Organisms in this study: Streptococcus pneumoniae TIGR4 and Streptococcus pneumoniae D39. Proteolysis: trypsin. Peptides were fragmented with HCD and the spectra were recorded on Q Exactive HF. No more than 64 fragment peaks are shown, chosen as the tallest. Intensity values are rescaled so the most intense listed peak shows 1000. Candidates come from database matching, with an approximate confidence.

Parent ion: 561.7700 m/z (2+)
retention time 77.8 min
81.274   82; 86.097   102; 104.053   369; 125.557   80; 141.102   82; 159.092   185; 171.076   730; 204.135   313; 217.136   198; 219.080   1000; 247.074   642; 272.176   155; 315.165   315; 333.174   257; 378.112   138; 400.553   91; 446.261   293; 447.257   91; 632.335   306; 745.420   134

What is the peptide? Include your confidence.
DMMLWLEGK
Probability correct: 99%

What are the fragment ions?
204.135 = y2 +GK, 333.174 = y3 +E, 446.261 = y4 +L, 632.335 = y5 +W, 745.420 = y6 +L, 247.074 = b2 +DM, 378.112 = b3 +M, 315.165 = y3-H2O, 219.080 = a2, 86.097 = immonium L/I, 104.053 = immonium M, 159.092 = immonium W

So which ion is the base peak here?
m/z 219.080 is identified as a2, representing the first 2 residues (DM), charge 1+, minus CO.

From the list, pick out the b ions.
b2 and b3.

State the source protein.
APH domain protein (SPRM200_1715, A0A2U3RWV2, Streptococcus pneumoniae), residues 62 to 70 (shared; other genes: 2).